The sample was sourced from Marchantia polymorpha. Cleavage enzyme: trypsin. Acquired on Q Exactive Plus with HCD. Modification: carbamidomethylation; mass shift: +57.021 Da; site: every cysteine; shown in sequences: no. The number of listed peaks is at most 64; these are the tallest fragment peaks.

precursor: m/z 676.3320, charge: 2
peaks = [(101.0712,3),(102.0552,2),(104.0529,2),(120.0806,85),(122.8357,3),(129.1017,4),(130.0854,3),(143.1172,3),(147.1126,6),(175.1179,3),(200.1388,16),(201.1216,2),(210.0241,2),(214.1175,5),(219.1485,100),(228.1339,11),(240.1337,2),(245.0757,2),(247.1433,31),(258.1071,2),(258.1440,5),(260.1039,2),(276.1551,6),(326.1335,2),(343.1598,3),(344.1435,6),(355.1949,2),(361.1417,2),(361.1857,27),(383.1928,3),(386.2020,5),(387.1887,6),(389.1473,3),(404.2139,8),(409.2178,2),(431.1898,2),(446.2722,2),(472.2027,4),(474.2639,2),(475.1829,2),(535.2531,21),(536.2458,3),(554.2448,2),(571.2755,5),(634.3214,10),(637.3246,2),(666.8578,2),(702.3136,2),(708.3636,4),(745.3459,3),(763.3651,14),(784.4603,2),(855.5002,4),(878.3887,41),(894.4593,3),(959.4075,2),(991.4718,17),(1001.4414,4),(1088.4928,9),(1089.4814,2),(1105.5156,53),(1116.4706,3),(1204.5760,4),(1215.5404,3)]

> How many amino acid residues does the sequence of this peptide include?
Residues: 11.

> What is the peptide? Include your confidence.
FVNLDEVMQEK, firm, 99%

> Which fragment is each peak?
219.1485 = a2; 120.0806 = F immonium; 1105.5156 = y9; 878.3887 = y7; 247.1433 = b2; 361.1857 = b3; 535.2531 = y4; 991.4718 = y8; 200.1388 = int NL-CO; 763.3651 = y6; 228.1339 = int NL; 634.3214 = y5; 1088.4928 = y9-NH3; 404.2139 = y3; 387.1887 = y3-NH3; 147.1126 = y1; 276.1551 = y2; 344.1435 = int DEV; 214.1175 = int VN; 386.2020 = y3-H2O; 258.1440 = y2-H2O; 1204.5760 = y10; 472.2027 = int NLDE; 129.1017 = y1-H2O; 745.3459 = y6-H2O; 343.1598 = int NLD; 389.1473 = int MQE; 101.0712 = Q immonium; 130.0854 = y1-NH3; 245.0757 = int DE; 260.1039 = int MQ; 326.1335 = int DEV-H2O; 431.1898 = y7-NH3++; 258.1071 = int QE; 102.0552 = E immonium; 104.0529 = M immonium; 475.1829 = int DEVM

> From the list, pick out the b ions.
b2 and b3.

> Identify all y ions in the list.
y1, y2, y3, y4, y5, y6, y7, y8, y9 and y10.

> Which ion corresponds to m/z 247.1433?
m/z 247.1433 is assigned as b2, that is, the first 2 residues (FV), charge 1+.